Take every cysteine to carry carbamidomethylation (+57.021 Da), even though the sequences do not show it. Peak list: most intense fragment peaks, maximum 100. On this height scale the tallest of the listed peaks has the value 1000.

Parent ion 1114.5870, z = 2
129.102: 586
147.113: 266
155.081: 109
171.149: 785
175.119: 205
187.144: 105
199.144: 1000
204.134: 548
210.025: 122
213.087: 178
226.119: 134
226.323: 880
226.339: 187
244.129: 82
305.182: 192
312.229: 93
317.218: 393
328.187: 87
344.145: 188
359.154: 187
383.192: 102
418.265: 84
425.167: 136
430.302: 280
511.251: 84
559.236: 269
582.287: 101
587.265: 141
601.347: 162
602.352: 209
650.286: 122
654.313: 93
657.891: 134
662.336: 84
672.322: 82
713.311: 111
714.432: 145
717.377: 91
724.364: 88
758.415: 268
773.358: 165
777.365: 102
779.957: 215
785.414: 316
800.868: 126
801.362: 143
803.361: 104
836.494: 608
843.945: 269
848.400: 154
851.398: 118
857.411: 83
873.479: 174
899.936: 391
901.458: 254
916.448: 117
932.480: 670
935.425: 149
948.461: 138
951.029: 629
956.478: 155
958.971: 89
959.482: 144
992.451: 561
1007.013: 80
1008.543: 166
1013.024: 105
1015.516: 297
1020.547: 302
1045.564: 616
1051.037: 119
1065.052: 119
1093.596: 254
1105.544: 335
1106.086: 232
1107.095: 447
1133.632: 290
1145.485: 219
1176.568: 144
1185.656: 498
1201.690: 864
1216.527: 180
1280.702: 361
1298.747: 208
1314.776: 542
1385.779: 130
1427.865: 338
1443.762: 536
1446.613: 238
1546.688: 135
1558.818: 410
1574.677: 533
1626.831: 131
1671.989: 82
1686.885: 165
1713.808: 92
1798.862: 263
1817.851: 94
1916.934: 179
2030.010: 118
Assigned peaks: y1-H2O = 129.102, y1 = 147.113, a2 = 171.149, b2 = 199.144, y2 = 204.134, b3 = 312.229, y3 = 317.218, int VLD = 328.187, int LDD = 344.145, int DDK = 359.154, y4 = 430.302, y6 = 602.352, y7 = 717.377, y14^2 = 843.945, y8 = 873.479, b15^2 = 899.936, y15^2 = 901.458, b8 = 948.461, b16^2 = 956.478, y16^2 = 958.971, b17^2 = 1013.024, y17^2 = 1015.516, y9 = 1020.547, y18^2 = 1065.052, y10 = 1133.632, y11 = 1280.702, y12 = 1443.762, y14 = 1686.885, b15 = 1798.862, y16 = 1916.934, y17 = 2030.010
Proposed sequence: VVLDDKDYFLFRDGDILGK (confidence 0.99)
PTMs: none | Elemental formula: C103H158N24O31 | Theoretical neutral mass: 2227.1525 Da | Precursor error: +3.1 ppm | Bonds covered: 16 of 18 | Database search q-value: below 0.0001 | Protein match: 10 kDa heat shock protein, mitochondrial (Hspe1, P26772) | Protein positions: 81-99 | Organism: Rattus norvegicus | Observed mass: 2227.159 Da

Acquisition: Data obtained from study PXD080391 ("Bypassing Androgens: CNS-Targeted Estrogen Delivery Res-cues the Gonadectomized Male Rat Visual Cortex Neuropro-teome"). Organism: Rattus norvegicus. Sample conditions: strain: Brown Norway; material: visual cortex. Peptides were produced with trypsin as the protease. Analysis was carried out on Orbitrap Exploris 480.